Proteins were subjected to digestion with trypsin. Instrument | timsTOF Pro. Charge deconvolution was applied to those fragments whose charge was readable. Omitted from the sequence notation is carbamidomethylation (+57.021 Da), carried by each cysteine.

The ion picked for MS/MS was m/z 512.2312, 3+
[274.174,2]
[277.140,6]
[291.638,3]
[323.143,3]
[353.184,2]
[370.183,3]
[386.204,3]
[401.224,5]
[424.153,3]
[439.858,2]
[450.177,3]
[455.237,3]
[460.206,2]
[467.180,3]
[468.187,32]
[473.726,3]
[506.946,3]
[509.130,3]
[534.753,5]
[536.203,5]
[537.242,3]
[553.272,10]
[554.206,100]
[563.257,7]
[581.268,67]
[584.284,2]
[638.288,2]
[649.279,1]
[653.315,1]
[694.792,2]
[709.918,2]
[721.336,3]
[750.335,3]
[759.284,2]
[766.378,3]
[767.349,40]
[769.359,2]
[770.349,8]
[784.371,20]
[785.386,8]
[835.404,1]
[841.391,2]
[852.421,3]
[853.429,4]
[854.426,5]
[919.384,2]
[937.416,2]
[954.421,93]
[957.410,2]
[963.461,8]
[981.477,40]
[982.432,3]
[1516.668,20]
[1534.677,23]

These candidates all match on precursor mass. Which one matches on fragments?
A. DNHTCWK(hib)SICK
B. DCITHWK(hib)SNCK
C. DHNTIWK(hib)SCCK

Option C. How many b and y ions match? 3 for A, 1 for B and 9 for C.

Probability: 0.90
Peak assignments: 467.18 y3, 554.21 y4, 954.42 y6, 468.19 b4, 581.27 b5, 767.35 b6, 981.48 b7, 534.75 b8^2, 694.79 b10^2, 536.20 y4-H2O, 450.18 b4-H2O, 563.26 b5-H2O, 963.46 b7-H2O, 553.27 a5, 1534.68 precursor